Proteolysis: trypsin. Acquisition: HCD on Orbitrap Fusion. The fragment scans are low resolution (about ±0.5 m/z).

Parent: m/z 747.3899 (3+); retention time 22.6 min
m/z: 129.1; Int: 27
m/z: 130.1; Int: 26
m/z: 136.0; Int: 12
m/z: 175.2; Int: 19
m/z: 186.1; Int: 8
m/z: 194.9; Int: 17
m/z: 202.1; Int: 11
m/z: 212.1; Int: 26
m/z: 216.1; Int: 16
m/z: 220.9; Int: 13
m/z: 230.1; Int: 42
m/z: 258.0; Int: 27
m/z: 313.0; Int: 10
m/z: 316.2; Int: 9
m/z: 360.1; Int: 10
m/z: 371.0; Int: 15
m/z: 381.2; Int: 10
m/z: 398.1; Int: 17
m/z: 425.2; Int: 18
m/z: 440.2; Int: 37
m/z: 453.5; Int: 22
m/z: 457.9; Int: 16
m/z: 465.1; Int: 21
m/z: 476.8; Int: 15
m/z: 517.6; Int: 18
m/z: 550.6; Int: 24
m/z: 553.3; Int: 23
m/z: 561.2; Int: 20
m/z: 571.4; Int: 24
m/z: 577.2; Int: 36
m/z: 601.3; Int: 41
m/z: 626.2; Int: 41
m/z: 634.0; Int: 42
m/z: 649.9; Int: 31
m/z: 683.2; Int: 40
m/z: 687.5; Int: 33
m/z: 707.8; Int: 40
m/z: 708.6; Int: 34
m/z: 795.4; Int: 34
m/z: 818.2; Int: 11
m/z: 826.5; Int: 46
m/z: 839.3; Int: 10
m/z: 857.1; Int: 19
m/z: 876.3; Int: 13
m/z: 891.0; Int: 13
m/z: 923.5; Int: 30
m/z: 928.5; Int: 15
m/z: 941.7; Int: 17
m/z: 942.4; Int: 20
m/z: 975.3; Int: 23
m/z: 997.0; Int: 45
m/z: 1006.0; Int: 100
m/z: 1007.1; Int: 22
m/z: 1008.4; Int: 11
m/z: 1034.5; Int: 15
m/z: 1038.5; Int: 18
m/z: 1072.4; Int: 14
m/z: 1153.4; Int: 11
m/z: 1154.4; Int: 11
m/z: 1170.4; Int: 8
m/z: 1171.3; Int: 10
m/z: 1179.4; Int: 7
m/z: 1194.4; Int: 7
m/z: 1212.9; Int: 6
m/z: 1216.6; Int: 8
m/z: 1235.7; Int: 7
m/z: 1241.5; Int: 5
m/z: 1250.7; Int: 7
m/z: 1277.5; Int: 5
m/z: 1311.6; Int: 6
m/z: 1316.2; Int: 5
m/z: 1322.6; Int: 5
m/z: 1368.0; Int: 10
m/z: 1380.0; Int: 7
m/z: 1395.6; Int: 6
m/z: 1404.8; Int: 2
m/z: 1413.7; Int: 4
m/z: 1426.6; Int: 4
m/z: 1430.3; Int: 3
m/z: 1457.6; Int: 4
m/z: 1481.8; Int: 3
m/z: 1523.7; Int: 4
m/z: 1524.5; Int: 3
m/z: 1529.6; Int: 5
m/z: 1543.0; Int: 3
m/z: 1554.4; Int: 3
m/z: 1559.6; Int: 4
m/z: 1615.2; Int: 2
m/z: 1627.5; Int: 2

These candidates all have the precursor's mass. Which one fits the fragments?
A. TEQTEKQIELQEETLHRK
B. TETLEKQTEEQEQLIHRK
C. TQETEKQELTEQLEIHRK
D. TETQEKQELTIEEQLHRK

Choice C (TQETEKQELTEQLEIHRK).

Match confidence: 99%
Peak identities:
129.1  y(1)-H2O
202.1  a(2)
212.1  b(2)-H2O
220.9  y(3)++
230.1  b(2)
398.1  y(6)++
440.2  y(3)
553.3  y(4)
561.2  a(5)
577.2  y(9)++
634.0  y(10)++
795.4  y(6)
826.5  y(13)++
891.0  y(14)++
923.5  y(7)
941.7  y(15)++
997.0  y(16)-H2O++
1006.0  y(16)++
1034.5  y(8)-H2O
1038.5  b(17)-H2O++
1395.6  y(11)
1523.7  y(12)
1524.5  y(12) isotope